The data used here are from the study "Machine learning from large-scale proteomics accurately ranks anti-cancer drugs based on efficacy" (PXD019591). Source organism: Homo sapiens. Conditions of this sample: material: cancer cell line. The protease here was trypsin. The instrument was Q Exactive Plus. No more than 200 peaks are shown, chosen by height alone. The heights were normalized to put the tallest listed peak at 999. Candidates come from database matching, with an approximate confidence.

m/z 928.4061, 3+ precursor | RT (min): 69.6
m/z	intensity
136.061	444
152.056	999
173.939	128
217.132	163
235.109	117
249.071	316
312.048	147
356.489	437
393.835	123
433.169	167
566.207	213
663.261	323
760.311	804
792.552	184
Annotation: 249.071 y2+ | 566.207 y5+ | 663.261 y6+ | 760.311 y7+ | 235.109 a2+ | 433.169 PGYD internal
Hits:
  FDPFGPIGTS[Phospho]PPGPNPDHLPPPGYDD: 55%
  FDPFGPIGT[Phospho]SPPGPNPDHLPPPGYDD: 5%
  something else: 40%